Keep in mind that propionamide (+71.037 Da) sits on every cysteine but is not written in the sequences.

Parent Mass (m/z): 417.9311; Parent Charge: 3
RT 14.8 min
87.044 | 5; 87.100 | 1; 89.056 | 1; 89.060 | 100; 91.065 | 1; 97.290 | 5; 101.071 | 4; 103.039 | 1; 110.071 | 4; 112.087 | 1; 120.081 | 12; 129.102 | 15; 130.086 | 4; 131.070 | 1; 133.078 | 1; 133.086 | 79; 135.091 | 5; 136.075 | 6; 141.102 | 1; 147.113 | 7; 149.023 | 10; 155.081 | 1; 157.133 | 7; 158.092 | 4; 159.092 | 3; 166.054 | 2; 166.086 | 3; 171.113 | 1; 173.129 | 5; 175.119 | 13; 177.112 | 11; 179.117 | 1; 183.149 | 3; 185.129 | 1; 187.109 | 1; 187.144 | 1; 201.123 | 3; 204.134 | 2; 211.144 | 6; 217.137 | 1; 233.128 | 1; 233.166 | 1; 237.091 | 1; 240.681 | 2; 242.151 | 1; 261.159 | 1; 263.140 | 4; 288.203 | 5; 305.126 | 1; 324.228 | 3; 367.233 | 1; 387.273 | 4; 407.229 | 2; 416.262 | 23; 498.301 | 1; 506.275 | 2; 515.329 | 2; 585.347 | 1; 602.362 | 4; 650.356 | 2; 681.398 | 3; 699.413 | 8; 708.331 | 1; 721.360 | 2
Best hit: TKPLLPSQLVR, probable
Modifications: none; Chemical formula: C57H102N16O15; Error: +0.3 ppm; Explained intensity: 10%; Protein match: Insulin-degrading enzyme (IDE, P14735); Observed mass: 1250.771 Da; Peptide ends: one end was not made by the enzyme
Matched peaks:
y(1) 175.119
y(6) 699.413
y(5) 602.362
Imm-Q 101.071
y(1)-NH3 158.092
y(3) 387.273
y(6)-H2O 681.398
y(4) 515.329
y(4)-NH3 498.301
Imm-R-NH3 112.087

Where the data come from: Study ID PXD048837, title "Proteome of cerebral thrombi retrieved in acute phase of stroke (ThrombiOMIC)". This sample is of Homo sapiens origin. Digestion was done with trypsin. Precursors were fragmented using HCD; instrument: Q Exactive.